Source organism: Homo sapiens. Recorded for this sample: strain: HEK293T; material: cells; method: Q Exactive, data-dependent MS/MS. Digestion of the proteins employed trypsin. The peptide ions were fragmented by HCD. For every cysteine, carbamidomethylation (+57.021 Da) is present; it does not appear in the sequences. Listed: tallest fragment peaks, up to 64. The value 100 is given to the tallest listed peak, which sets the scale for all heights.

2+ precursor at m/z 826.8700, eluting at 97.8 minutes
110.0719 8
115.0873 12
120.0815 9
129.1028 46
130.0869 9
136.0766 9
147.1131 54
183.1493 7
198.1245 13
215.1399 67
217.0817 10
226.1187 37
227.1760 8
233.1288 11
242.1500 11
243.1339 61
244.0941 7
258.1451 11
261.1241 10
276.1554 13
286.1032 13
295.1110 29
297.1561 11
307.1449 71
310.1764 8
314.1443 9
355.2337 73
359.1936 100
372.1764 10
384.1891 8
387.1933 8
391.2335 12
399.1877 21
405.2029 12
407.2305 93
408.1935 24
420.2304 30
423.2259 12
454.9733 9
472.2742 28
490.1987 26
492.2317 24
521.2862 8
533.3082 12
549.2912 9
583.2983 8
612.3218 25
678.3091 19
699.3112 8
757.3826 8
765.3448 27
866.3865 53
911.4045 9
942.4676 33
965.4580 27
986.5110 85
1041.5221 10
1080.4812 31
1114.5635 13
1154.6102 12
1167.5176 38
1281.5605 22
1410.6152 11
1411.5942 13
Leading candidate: LEENSDVTSWSEEK 99%
Modified residues: none; Calculated mass: 1651.7213 Da; Mass error: +2.5 ppm; From protein: Centrosome-associated protein ALMS1 (ALMS1, Q8TCU4); Location: 3919-3932; Species: Homo sapiens; Measured neutral mass: 1651.725 Da; Residues the ladder does not order: L1-E2
Fragment ions: 129.1028 = y1-H2O; 130.0869 = y1-NH3; 147.1131 = y1; 215.1399 = a2; 243.1339 = b2; 258.1451 = y2-H2O; 276.1554 = y2; 372.1764 = b3; 405.2029 = y3; 492.2317 = y4; 678.3091 = y5; 765.3448 = y6; 866.3865 = y7; 965.4580 = y8; 1080.4812 = y9; 1167.5176 = y10; 1281.5605 = y11; 1410.6152 = y12